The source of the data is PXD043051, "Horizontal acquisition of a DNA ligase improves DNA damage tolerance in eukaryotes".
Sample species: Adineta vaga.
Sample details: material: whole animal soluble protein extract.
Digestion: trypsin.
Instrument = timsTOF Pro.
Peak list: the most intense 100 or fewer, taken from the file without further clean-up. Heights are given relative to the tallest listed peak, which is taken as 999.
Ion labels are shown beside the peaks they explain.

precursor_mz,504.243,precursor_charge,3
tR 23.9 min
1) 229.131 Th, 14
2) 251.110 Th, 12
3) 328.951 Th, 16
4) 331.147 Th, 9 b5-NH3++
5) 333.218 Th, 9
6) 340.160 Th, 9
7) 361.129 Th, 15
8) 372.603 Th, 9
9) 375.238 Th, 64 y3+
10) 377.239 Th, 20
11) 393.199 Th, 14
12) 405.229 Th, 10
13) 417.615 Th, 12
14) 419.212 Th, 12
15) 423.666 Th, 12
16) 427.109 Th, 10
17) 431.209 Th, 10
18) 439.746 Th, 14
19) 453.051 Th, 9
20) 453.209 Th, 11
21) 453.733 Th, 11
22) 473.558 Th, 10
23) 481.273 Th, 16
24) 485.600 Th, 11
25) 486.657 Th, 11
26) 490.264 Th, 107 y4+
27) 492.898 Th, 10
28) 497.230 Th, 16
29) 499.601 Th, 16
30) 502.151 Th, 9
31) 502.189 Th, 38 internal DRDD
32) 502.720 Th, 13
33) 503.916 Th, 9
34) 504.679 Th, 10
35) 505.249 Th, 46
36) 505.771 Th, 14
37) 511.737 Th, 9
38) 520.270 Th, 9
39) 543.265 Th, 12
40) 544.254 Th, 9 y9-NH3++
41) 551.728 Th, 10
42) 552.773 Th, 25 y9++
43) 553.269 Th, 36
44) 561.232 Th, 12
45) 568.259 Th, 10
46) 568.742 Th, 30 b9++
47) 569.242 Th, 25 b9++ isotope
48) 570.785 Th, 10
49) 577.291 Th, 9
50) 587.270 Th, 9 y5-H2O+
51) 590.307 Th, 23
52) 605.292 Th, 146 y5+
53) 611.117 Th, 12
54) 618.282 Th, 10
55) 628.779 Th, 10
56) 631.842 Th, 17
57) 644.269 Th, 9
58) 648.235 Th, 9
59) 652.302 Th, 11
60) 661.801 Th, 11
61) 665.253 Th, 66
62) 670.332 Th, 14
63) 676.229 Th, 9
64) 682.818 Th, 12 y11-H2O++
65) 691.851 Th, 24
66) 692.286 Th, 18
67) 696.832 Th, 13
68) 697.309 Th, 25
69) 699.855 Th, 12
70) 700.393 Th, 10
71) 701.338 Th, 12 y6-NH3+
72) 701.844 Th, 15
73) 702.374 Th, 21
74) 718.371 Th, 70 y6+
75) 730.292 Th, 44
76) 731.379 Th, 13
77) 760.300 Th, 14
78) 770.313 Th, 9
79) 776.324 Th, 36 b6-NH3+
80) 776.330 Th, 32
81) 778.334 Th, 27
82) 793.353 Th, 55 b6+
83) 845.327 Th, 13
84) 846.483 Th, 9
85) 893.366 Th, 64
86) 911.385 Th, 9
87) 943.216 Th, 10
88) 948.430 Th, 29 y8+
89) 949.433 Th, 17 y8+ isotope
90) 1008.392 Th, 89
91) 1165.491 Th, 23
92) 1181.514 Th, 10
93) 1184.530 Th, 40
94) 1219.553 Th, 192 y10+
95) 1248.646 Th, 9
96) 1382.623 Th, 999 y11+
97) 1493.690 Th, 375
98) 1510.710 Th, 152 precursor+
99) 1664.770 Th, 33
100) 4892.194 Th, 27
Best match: KYDRDDLDDLSR
Match confidence: 0.99
PTMs: none; Chemical formula: C62H99N19O25; Calculated monoisotopic mass: 1509.7059 Da; Share of listed intensity explained: 54%; Bond coverage: 8 of 11; Precursor neutral mass: 1509.707 Da; Residues whose order the peaks leave open: L10-R12